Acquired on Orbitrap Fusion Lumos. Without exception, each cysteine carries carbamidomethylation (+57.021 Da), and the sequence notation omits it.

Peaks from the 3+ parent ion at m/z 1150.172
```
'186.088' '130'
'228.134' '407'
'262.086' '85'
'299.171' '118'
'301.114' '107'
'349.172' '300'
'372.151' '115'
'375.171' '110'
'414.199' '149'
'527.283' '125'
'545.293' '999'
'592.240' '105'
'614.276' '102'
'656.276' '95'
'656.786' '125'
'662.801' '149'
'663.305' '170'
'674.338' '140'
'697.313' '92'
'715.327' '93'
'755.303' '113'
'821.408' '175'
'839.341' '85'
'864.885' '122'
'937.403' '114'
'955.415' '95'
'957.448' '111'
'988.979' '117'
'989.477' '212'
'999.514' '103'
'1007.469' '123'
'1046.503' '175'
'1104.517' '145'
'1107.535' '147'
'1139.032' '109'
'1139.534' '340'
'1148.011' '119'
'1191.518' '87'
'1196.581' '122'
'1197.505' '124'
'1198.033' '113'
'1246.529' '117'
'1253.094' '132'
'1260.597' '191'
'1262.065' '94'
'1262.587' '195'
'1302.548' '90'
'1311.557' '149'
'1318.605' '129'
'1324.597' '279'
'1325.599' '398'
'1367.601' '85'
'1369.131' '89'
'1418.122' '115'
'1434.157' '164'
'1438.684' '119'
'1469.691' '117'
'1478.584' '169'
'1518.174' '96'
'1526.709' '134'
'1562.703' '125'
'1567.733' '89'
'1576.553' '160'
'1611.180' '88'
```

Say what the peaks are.
y3 at 349.17 | y5 at 545.29 | y6 at 674.34 | y7 at 821.41 | y9 at 1007.47 | y14 at 1576.55 | y22++ at 1246.53 | y24++ at 1367.60 | y25++ at 1418.12 | y27++ at 1518.17 | y29++ at 1611.18 | b2 at 228.13 | b3 at 299.17 | b4 at 414.20 | b6 at 614.28 | b7 at 715.33 | b9 at 957.45 | y5-H2O at 527.28 | y9-H2O at 989.48 | y11-H3PO4 at 1191.52 | y14-H3PO4 at 1478.58 | y21-H3PO4++ at 1148.01 | y23-H3PO4++ at 1262.07 | y23-NH3++ at 1302.55 | y24-H3PO4++ at 1318.61 | y25-H3PO4++ at 1369.13 | y28-H3PO4++ at 1526.71 | b7-H2O at 697.31 | internal NA at 186.09 | internal NAD at 301.11 | internal NADA at 372.15 | y23-H3PO4++ 13C at 1262.59

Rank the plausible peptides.
#1 INADAETLEVANKFDQIGDDDS[Phospho]GEFEPVSDK, confident